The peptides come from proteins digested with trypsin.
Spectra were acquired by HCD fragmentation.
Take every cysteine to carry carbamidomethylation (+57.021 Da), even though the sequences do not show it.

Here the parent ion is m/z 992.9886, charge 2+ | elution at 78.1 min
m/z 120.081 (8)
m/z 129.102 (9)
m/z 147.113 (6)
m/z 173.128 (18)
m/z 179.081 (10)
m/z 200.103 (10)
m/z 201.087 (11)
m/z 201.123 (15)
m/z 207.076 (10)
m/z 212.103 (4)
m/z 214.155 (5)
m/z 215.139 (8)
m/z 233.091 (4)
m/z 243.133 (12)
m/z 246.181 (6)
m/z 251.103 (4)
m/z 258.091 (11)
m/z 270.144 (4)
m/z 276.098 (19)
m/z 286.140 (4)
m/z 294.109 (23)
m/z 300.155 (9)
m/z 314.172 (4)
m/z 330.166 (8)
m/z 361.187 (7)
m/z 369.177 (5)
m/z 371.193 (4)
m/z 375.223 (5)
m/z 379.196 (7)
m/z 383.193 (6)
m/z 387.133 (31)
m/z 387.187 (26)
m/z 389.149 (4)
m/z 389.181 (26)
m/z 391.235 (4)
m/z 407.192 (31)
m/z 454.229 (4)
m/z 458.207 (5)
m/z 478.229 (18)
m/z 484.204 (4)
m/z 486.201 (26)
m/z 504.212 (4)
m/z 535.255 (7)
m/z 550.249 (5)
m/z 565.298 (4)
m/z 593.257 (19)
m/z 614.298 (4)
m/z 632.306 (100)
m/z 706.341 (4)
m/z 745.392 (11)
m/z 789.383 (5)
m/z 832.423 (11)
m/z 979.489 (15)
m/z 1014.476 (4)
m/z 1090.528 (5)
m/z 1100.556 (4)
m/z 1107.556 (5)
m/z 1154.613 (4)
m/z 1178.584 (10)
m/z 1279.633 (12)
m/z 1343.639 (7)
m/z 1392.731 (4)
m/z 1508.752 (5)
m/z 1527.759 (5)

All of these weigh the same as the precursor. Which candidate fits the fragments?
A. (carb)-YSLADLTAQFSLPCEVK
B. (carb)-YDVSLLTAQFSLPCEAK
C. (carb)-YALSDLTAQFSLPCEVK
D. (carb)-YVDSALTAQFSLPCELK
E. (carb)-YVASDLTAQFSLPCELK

Option A, (carb)-YSLADLTAQFSLPCEVK. Matched b and y ions per candidate: 18 for A, 2 for B, 16 for C, 2 for D and 2 for E.

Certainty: high, 99%
Peak labels: 632.306 = y5; 407.192 = b3; 387.133 = PCE internal; 387.187 = SLAD internal; 389.181 = b3-H2O; 486.201 = PCEV internal; 294.109 = b2; 593.257 = b5; 276.098 = b2-H2O; 478.229 = b4; 173.128 = SL-CO internal; 979.489 = y8; 201.123 = SL internal; 1279.633 = y11; 258.091 = PC internal; 832.423 = y7; 745.392 = y6; 200.103 = AQ internal; 1178.584 = y10; 179.081 = a1; 207.076 = b1; 129.102 = y1-H2O; 300.155 = LAD internal; 120.081 = imm. F; 215.139 = LT internal; 330.166 = DLT internal; 535.255 = y4; 379.196 = a3; 246.181 = y2; 147.113 = y1; 1107.556 = y9; 375.223 = y3; 1090.528 = y9-NH3; 458.207 = SLPC internal; 789.383 = b7-H2O; 1392.731 = y12; 614.298 = y5-H2O; 389.149 = CEV internal; 706.341 = b6